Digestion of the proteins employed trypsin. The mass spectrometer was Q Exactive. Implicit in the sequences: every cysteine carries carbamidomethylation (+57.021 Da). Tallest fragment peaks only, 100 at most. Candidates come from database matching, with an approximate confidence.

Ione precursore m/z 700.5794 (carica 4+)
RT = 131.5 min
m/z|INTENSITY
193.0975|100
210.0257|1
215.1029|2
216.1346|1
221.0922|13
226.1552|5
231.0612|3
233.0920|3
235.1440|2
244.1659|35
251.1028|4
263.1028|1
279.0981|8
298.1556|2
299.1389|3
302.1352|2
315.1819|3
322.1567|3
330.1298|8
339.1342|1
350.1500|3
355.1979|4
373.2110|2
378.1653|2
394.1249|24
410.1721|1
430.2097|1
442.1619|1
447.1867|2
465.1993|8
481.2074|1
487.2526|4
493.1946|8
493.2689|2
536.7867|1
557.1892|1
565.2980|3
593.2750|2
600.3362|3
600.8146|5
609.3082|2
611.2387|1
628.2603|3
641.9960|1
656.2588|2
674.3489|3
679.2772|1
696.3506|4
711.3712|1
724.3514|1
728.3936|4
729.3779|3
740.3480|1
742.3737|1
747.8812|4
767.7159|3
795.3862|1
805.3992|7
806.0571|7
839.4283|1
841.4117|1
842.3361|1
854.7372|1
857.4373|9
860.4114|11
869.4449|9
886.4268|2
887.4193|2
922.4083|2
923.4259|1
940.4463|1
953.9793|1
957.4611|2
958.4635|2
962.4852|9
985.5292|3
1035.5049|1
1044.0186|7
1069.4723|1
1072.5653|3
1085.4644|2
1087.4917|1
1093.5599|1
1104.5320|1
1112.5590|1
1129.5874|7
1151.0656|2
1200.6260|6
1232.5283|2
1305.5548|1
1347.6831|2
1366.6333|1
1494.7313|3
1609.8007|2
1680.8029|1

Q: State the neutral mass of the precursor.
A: Computed: 2798.288 Da. Method: (m/z − 1.00728) × 4.

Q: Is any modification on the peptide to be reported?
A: No, none to report.

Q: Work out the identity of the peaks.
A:
| m/z | ion |
|---|---|
| 193.10 | a2 |
| 215.10 | int. DV |
| 216.13 | int. SK |
| 221.09 | b2 |
| 226.16 | y2-18 |
| 231.06 | int. DD |
| 244.17 | y2 |
| 251.10 | int. YD-28 |
| 263.10 | int. DF |
| 279.10 | int. YD |
| 315.18 | int. WK |
| 322.16 | int. YW-28 |
| 330.13 | int. DDV |
| 350.15 | int. YW |
| 355.20 | y3-18 |
| 373.21 | y3 |
| 378.17 | int. DVY |
| 394.12 | int. YDD |
| 410.17 | int. DFF |
| 430.21 | int. WKD |
| 442.16 | int. YYD |
| 481.21 | int. DFFA |
| 487.25 | y4 |
| 493.19 | int. YDDV |
| 493.27 | y8^2 |
| 536.79 | y9^2 |
| 557.19 | int. YYDD |
| 565.30 | y10^2 |
| 593.28 | int. YWKD |
| 600.34 | y5 |
| 600.81 | y11^2 |
| 642.00 | y16^3 |
| 674.35 | y12^2 |
| 696.35 | y17^3 |
| 711.37 | y6-17 |
| 728.39 | y6 |
| 729.38 | y18^3 |
| 747.88 | y13^2 |
| 767.72 | y19^3 |
| 805.40 | y14^2 |
| 806.06 | y20^3 |
| 839.43 | y7-18 |
| 857.44 | y7 |
| 860.41 | y21^3 |
| 869.44 | y15^2 |
| 953.98 | y16-17^2 |
| 962.49 | y16^2 |
| 985.53 | y8 |
| 1035.50 | y17-17^2 |
| 1044.02 | y17^2 |
| 1072.57 | y9 |
| 1093.56 | y18^2 |
| 1112.56 | y10-17 |
| 1129.59 | y10 |
| 1151.07 | y19^2 |
| 1200.63 | y11 |
| 1305.55 | b10 |
| 1347.68 | y12 |
| 1609.80 | y14 |

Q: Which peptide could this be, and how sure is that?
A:
1. GYYDDVYWKDFFAGSKEQLNEPK, 0.99

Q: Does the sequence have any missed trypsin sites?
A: The peptide has 2, after K9 and K16.

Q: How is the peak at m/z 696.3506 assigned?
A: Peak at m/z 696.3506, assigned y17^3: the last 17 residues (YWKDFFAGSKEQLNEPK), charge 3+.

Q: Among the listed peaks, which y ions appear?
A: y2, y3, y4, y5, y6, y7, y8, y9, y10, y11, y12, y13, y14, y15, y16, y17, y18, y19, y20 and y21.

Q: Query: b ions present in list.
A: b2 and b10.